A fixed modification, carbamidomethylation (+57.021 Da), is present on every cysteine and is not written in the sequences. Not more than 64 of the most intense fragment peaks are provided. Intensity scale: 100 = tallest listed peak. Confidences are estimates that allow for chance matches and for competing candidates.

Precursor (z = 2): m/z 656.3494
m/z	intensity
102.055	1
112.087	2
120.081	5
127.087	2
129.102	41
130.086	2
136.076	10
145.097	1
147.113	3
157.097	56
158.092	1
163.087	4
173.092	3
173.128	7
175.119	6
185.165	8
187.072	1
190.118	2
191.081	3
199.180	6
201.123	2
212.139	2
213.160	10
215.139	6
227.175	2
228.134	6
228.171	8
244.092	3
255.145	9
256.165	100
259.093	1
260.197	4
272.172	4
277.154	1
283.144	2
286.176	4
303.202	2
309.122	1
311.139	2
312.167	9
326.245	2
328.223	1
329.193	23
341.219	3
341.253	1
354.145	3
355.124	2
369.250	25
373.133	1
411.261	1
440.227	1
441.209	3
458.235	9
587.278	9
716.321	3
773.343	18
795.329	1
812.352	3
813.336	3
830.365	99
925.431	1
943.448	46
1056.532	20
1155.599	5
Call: [+43.0058]-LVLLGGEEEGPR (confident)
Elemental formula: C56H94N16O20; Theoretical neutral mass: 1310.6830 Da; Matched intensity: 87%; Bond coverage: 11 of 11; From protein: RAS protein activator like-3 (RASAL3, Q86YV0); Taxon: Homo sapiens; Order not shown by the fragments: none
Fragment annotation: 256.165 b2+; 830.365 y8+; 157.097 b1+; 943.448 y9+; 129.102 a1+; 369.250 b3+; 329.193 y3+; 1056.532 y10+; 773.343 y7+; 213.160 internal VL; 312.167 y3-NH3+; 255.145 y2-NH3+; 587.278 y5+; 458.235 y4+; 185.165 internal VL-CO; 228.171 a2+; 199.180 internal LL-CO; 228.134 internal LGG; 175.119 y1+; 1155.599 y11+; 272.172 y2+; 341.219 internal LLGG; 813.336 y8-NH3+; 812.352 y8-H2O+; 441.209 y4-NH3+; 244.092 internal GGE; 716.321 y6+; 326.245 internal VLL; 227.175 internal LL; 112.087 imm(R-NH3); 341.253 a3+; 259.093 internal EE; 187.072 internal GE; 373.133 internal GGEE; 925.431 y9-H2O+; 158.092 y1-NH3+; 440.227 y4-H2O+; 102.055 imm(E)

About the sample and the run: Species of origin: Homo sapiens. Experimental condition: clinical group: histologically normal; time: adult; material: CD4+ T cells; extract: basic reversed-phase peptide fractionation; method: basic reversed-phase fractionation, LTQ Orbitrap Velos; fraction: 09. The digest was prepared with trypsin. The technique used to fragment the peptides was HCD.